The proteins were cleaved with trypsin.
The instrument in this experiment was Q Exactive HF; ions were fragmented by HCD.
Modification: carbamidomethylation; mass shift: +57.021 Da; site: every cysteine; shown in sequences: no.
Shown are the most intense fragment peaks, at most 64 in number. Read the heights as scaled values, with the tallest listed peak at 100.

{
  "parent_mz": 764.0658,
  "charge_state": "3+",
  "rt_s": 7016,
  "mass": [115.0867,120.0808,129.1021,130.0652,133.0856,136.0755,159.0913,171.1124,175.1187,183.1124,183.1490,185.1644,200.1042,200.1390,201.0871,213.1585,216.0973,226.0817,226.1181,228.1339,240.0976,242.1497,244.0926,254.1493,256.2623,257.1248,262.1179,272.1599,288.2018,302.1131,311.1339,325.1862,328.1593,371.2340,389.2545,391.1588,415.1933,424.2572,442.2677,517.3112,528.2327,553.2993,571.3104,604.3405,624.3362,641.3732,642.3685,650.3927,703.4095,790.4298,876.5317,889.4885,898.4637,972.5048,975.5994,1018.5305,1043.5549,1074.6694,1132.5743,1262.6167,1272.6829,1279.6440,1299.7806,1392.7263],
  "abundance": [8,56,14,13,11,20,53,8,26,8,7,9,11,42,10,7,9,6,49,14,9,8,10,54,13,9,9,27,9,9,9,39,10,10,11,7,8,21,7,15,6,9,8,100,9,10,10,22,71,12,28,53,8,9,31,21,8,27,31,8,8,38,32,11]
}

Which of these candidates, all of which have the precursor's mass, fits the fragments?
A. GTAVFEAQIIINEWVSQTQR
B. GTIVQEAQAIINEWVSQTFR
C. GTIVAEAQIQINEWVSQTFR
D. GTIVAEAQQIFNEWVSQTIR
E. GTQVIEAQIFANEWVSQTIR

(D)

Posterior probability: 99%
Annotation: 120.08 = immonium F | 159.09 = immonium W | 171.11 = int VA | 175.12 = y1+ | 185.16 = int IV-CO | 200.10 = int AQ | 201.09 = int AE | 213.16 = int IV | 216.10 = int SQ | 226.08 = int NE-H2O | 242.15 = int QI | 244.09 = int NE | 254.15 = b3-H2O+ | 257.12 = int QQ | 262.12 = int FN | 272.16 = b3+ | 288.20 = y2+ | 328.16 = int AQQ | 389.25 = y3+ | 391.16 = int FNE | 424.26 = b5-H2O+ | 442.27 = b5+ | 517.31 = y4+ | 553.30 = b6-H2O+ | 571.31 = b6+ | 604.34 = y5+ | 624.34 = b7-H2O+ | 703.41 = y6+ | 889.49 = y7+ | 898.46 = b9+ | 1018.53 = y8+ | 1132.57 = y9+ | 1262.62 = y10-NH3+ | 1279.64 = y10+ | 1392.73 = y11+
Probable co-eluting peptide: NIPQVVLSLFALGR [z=2] - 228.13 = b2+ | 325.19 = b3+ | 876.53 = y8+ | 975.60 = y9+ | 1074.67 = y10+ | 1299.78 = y12+